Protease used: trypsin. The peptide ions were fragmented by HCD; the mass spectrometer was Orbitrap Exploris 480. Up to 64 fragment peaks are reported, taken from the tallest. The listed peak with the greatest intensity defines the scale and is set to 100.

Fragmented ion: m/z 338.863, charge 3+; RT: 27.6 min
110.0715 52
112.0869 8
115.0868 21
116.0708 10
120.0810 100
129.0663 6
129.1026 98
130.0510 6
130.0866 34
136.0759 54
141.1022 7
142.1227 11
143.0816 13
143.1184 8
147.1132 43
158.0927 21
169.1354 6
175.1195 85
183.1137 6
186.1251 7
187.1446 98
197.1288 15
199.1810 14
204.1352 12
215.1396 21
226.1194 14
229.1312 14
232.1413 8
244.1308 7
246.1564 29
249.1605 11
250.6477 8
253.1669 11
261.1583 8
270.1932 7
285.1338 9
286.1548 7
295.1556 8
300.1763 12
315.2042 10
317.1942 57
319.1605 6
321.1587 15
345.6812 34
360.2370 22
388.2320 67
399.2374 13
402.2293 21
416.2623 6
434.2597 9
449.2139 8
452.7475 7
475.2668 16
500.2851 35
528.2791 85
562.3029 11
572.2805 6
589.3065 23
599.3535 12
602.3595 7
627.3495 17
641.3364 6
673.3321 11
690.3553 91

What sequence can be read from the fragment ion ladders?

The precursor at m/z 338.863 with charge 3+ has a neutral mass of 1013.567 Da.

The y-ion series, read from the C-terminus, with a start of 19.018 (water plus a proton):
y1 175.1195: +156.1017 = R
y2 246.1564: +71.0369 = A
y3 317.1942: +71.0378 = A
y4 388.2320: +71.0378 = A
Remainder from the last y ion to MH+: 626.34 = an open gap

b ions, from the N-terminus, starting at a proton (1.007):
b2 270.1932: +269.1859 = a gap consistent with L/I + R
b3 399.2374: +129.0442 = E
b4 528.2791: +129.0417 = E
b5 627.3495: +99.0704 = V

These steps get as far as {269.1859}EEVAAAR, leaving the gaps open.

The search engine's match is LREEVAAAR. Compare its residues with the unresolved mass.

- LR: calculated 269.185, observed 269.1859
The whole peptide comes to 1013.562 Da, against 1013.567 measured.

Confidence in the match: 99%
Peak assignments: b4 (528.2791) | y1 (175.1195) | y4 (388.2320) | y3 (317.1942) | a4 (500.2851) | y2 (246.1564) | y1-NH3 (158.0927) | b5 (627.3495) | y2-NH3 (229.1312) | b3 (399.2374) | a5 (599.3535) | b2-NH3 (253.1669) | Imm-R-NH3 (112.0869) | b2 (270.1932)